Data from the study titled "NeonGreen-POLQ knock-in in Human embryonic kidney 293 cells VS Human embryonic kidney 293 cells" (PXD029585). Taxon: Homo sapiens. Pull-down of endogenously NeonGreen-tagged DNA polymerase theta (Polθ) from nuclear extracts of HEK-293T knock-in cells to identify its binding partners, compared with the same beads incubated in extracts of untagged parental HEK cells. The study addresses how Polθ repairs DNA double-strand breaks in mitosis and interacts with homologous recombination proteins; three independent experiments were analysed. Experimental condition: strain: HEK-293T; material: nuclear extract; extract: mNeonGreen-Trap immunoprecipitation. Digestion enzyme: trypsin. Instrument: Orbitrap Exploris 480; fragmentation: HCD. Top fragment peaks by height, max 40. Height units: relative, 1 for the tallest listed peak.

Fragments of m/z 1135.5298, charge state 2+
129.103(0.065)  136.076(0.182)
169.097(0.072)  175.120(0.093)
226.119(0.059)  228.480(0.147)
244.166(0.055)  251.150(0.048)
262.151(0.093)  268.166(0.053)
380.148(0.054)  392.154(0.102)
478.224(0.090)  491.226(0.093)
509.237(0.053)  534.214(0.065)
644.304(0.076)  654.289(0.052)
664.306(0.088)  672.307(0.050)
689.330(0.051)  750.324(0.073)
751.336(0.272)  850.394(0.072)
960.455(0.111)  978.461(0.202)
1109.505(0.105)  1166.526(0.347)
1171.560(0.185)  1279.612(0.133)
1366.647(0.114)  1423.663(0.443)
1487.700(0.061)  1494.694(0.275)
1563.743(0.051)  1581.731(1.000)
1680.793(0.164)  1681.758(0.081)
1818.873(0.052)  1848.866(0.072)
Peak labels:
175.120 → y1 +R
262.151 → y2 +S
478.224 → y4 +SE
664.306 → y5 +W
751.336 → y6 +S
850.394 → y7 +V
978.461 → y9 +GA
1109.505 → y10 +M
1166.526 → y11 +G
1279.612 → y12 +L
1366.647 → y13 +S
1423.663 → y14 +G
1494.694 → y15 +A
1581.731 → y16 +S
1680.793 → y17 +V
1848.866 → y19 +PA
689.330 → b7
960.455 → y9-H2O
1563.743 → y16-H2O
672.307 → b7-NH3
169.097 → int(PA)
226.119 → int(GPA)
268.166 → int(PAV)
136.076 → imm Y
First choice: YSNGPAVSAGSLGMGAVSWSESR
How sure: near certain, 99%
Could also be: n/a
PTMs: none
Molecular formula: C96H148N28O34S
Monoisotopic mass: 2269.0433 Da
Cleavages seen: 16 of 22
Source protein: Zinc finger protein 219 (ZNF219, Q9P2Y4)
Neutral mass: 2269.045 Da
Order taken from the database: Y1-G4, P5-A6, G15-A16, S20-E21